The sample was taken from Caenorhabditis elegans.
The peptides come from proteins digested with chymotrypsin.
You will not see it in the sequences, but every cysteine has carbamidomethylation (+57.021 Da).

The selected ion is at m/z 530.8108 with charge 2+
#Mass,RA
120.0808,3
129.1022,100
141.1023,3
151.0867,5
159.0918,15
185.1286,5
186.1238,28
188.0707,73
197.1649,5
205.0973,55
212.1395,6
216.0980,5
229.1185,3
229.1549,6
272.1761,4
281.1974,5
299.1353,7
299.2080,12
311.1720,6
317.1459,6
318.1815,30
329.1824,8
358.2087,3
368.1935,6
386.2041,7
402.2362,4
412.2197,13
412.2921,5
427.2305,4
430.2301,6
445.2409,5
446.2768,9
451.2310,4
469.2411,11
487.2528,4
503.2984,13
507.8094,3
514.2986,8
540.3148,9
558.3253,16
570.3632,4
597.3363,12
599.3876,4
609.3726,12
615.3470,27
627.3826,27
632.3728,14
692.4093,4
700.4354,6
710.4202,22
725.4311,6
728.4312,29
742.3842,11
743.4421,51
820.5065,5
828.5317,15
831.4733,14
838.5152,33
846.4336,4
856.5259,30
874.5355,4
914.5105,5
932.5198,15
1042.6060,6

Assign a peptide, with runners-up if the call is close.
KTGGTLGKLW
Reliability: very strong

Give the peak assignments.
mz,ion
205.0973,y1
743.4421,b8
838.5152,b9-18
856.5259,b9
318.1815,y2
186.1238,int GK
615.3470,b7
558.3253,b6
932.5198,y9
159.0918,imm. W
828.5317,a9
831.4733,y8
503.2984,y4
299.2080,int LGK
597.3363,b7-18
446.2768,y3
540.3148,b6-18
329.1824,int GGTL
725.4311,b8-18
317.1459,int TGGT
212.1395,b2-18
445.2409,b5
216.0980,int TGG
412.2921,int LGKL
914.5105,y9-18
427.2305,b5-18

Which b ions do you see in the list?
b5, b6, b7, b8 and b9.